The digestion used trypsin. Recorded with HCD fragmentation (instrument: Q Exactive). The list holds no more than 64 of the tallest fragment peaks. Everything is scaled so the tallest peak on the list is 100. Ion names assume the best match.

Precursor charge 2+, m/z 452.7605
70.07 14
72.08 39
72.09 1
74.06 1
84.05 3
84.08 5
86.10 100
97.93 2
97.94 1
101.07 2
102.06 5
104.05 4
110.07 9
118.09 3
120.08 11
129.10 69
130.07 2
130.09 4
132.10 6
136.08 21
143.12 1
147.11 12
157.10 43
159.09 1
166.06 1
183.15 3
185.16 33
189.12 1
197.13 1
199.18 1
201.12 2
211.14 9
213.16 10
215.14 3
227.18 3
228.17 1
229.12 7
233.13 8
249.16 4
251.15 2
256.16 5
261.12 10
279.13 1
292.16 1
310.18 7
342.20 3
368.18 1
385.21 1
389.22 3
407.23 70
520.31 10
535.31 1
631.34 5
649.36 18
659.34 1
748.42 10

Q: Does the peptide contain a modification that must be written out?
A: Yes (carbamylation on the N-terminus).

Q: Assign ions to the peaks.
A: y1 at 147.11; y2 at 310.18; y3 at 407.23; y4 at 520.31; y5 at 649.36; y6 at 748.42; b1 at 157.10; b2 at 256.16; b3 at 385.21; y1-NH3 at 130.09; y2-H2O at 292.16; y3-H2O at 389.22; y5-H2O at 631.34; a1 at 129.10; a2 at 228.17; int(IP-CO) at 183.15; int(VE-CO) at 201.12; int(IP) at 211.14; int(VE) at 229.12; int(PY-CO) at 233.13; int(PY) at 261.12; int(VEI) at 342.20; Imm-P at 70.07; Imm-V at 72.08; Imm-E-H2O at 84.05; Imm-K-NH3 at 84.08; Imm-L/I at 86.10; Imm-E at 102.06; Imm-Y at 136.08

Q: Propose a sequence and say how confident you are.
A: [+43.0058]-LVEIPYK
Chance of being right: 0.90

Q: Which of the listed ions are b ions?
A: b1, b2 and b3.

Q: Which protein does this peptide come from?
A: TCTP domain-containing protein (NEMVEDRAFT_v1g132059, A7SUA9), residues 38 to 44.

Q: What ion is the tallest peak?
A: The peak at m/z 86.10 belongs to Imm-L/I, i.e. the immonium ion of leucine or isoleucine.

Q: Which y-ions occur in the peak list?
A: y1, y2, y3, y4, y5 and y6.